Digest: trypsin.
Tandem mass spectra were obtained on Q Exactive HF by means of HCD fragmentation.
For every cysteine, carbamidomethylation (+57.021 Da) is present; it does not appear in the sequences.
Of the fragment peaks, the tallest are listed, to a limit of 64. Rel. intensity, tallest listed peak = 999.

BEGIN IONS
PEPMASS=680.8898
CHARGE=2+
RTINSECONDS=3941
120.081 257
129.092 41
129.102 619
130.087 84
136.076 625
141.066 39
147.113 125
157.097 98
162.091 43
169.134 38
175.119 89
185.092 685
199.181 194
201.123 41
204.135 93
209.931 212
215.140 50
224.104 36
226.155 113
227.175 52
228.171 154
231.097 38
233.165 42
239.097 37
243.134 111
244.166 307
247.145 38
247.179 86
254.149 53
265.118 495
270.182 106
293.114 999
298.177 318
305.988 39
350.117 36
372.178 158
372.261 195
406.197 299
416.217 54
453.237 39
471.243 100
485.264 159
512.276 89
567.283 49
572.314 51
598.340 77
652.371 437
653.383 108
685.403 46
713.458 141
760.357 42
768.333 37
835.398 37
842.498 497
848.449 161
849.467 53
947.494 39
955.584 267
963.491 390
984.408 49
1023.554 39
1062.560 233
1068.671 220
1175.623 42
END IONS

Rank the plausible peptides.
YELIEEIVKPK
Conf.: 99%

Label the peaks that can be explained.
b2 = 293.114; imm Y = 136.076; y1-18 = 129.102; y7 = 842.498; a2 = 265.118; y2 = 244.166; b3 = 406.197; y8 = 955.584; y9 = 1068.671; y3 = 372.261; int(LI-28) = 199.181; int(ELIE) = 485.264; int(IEE) = 372.178; int(VK) = 228.171; y6 = 713.458; y1 = 147.113; y2-18 = 226.155; int(EL) = 243.134; int(EEIV) = 471.243; y1-17 = 130.087; int(LI) = 227.175; int(EL-28) = 215.140

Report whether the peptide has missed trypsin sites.
Missed sites: 0.

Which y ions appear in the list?
y1, y2, y3, y6, y7, y8 and y9.

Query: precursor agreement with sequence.
Theoretical m/z 680.8898; mass error +0.1 ppm.